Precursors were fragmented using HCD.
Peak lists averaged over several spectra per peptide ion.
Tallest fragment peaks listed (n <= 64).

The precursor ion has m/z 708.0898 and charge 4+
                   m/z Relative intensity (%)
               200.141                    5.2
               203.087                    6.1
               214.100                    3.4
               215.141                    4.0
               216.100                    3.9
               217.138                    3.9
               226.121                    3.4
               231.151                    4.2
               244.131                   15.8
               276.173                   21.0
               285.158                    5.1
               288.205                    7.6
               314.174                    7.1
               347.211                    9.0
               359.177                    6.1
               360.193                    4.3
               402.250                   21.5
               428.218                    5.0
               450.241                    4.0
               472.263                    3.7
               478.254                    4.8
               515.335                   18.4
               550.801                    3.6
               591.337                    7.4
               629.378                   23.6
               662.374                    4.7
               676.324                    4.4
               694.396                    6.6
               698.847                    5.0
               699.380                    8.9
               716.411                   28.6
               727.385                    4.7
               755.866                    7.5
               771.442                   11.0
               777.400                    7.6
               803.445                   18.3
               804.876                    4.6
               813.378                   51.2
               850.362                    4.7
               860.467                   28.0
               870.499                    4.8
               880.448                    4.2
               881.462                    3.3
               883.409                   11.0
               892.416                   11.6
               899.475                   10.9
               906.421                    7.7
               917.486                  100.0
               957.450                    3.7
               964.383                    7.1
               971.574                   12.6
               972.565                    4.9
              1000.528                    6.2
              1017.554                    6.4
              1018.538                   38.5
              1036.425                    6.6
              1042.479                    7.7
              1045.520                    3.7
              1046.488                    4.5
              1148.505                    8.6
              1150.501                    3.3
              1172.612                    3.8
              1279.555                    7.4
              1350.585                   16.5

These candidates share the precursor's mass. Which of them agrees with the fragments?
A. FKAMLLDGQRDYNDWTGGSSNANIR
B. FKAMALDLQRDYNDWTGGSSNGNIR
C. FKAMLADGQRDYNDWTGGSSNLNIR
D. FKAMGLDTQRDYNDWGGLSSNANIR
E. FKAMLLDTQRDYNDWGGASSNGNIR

Best fit: C

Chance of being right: 0.99
Assigned peaks:
int(KA) 200.141
int(AM) 203.087
int(TGG) 216.100
b2 276.173
y2 288.205
b3 347.211
y3 402.250
y9-H2O++ 450.241
b4 478.254
y4 515.335
b5 591.337
y5 629.378
b6 662.374
b12++ 698.847
y6-NH3 699.380
y6 716.411
b13++ 755.866
b7 777.400
y7 803.445
b14++ 813.378
y8 860.467
y9-H2O 899.475
b15++ 906.421
y9 917.486
y10-H2O 1000.528
y10 1018.538